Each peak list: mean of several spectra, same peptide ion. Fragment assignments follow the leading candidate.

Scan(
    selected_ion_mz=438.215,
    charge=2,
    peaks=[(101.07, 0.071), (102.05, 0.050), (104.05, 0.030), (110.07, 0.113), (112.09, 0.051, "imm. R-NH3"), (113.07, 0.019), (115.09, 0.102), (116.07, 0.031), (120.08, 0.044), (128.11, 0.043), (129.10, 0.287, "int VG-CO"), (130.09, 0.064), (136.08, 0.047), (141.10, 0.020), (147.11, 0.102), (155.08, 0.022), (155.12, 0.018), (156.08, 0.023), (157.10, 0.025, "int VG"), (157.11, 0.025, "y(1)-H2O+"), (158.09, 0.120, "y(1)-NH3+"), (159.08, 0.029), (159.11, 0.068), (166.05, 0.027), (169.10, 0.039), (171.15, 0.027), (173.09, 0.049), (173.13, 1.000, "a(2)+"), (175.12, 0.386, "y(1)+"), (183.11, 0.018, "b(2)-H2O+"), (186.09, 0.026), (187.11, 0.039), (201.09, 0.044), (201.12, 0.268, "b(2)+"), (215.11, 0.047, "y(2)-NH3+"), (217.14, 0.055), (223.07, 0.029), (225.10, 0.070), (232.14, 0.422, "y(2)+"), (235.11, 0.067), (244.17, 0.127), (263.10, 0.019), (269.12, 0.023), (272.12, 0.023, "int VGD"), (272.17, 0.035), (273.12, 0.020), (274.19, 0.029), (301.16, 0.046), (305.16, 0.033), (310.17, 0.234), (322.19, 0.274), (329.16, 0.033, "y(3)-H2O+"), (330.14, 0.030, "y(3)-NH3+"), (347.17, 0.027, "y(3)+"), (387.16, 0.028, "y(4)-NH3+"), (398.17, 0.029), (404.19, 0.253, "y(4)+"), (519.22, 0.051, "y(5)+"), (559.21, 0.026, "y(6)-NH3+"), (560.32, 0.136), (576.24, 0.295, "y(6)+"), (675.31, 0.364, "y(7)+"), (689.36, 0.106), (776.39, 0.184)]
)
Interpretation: TVVGDGN(+0.98)GR (prob. 99%)
Chemical formula: C34H58N12O15
Explained intensity: 59%
Bonds covered: 7 of 8
Protein: Small ribosomal subunit protein uS5 (rpsE, P0A7W1)
Protein positions: 37-45

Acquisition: The sample was sourced from Escherichia coli. Tandem mass spectra were obtained by HCD.